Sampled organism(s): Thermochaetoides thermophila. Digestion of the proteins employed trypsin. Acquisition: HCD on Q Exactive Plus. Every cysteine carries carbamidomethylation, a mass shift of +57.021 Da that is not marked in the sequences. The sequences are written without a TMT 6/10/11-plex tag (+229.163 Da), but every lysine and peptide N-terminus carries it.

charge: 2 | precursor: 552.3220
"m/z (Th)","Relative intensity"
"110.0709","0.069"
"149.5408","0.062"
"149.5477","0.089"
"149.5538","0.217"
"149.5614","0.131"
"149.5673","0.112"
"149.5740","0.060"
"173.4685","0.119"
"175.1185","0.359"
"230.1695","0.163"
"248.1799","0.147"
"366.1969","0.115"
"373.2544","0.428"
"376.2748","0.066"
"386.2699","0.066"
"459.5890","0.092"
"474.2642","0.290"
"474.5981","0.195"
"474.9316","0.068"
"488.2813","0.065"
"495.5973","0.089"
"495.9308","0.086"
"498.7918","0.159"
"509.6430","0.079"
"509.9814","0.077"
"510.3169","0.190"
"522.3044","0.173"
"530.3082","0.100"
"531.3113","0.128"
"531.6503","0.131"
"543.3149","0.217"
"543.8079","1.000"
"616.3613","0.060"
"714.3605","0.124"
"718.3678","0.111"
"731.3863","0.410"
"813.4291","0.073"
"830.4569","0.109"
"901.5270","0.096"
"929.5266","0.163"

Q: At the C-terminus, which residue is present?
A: Arginine, i.e. R.

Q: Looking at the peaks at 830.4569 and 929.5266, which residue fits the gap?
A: Gap 99.0697: valine (V), residue mass 99.0684.

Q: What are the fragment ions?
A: [(175.1185, "y1+ +R"), (373.2544, "y3+ +VV"), (488.2813, "y4+ +D"), (718.3678, "y6+ +TE"), (386.2699, "b1+ +R"), (616.3613, "b3+ +TE"), (731.3863, "b4+ +D"), (366.1969, "b4++"), (830.4569, "b5+ +V"), (929.5266, "b6+ +V"), (714.3605, "b4-NH3+"), (813.4291, "b5-NH3+"), (901.5270, "a6+"), (543.3149, "precursor-H2O++"), (543.8079, "precursor-NH3++"), (230.1695, "tag ion")]

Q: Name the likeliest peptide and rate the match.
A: RTEDVVR 0.99

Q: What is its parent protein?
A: Zn(2)-C6 fungal-type domain-containing protein (CTHT_0037920, G0S884, Chaetomium thermophilum), residues 512 to 518.

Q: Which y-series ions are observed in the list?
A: y1, y3, y4 and y6.